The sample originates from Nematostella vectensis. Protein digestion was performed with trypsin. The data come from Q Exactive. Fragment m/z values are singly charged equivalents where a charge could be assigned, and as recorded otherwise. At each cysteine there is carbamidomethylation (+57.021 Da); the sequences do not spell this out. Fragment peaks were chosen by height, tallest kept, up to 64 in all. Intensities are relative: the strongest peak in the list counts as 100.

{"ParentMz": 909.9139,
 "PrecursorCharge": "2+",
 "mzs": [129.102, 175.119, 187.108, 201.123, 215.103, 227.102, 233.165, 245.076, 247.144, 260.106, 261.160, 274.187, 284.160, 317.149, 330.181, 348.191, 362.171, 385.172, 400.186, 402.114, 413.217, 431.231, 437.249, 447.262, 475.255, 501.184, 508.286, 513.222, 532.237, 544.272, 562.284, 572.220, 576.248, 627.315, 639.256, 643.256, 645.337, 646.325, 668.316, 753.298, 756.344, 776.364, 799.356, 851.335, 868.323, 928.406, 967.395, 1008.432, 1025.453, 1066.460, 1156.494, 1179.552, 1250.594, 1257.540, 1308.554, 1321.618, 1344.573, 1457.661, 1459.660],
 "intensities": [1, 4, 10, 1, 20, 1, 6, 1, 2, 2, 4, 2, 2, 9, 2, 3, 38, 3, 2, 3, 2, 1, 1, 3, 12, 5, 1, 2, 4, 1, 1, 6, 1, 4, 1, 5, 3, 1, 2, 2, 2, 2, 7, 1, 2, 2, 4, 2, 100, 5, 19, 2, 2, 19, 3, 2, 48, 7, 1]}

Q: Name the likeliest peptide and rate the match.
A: DVFISTMPEMCAYVR (confidence 99%)

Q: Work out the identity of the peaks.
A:
y1: 175.12
a2: 187.11
internal-IS: 201.12
b2: 215.10
internal-PE: 227.10
internal-FI-CO: 233.17
internal-VF: 247.14
internal-FI: 261.16
y2: 274.19
internal-FIS-H2O: 330.18
internal-FIS: 348.19
b3: 362.17
y3: 437.25
a4: 447.26
b4: 475.26
y4: 508.29
b5-H2O: 544.27
b5: 562.28
y5: 668.32
b7-H2O: 776.36
y6: 799.36
y7: 928.41
y8-NH3: 1008.43
y8: 1025.45
y9: 1156.49
y10: 1257.54
y11: 1344.57
y12: 1457.66

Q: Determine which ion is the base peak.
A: The peak at m/z 1025.453 comes from y8, that is, the last 8 residues (PEMCAYVR), charge 1+.

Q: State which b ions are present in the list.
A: b2, b3, b4 and b5.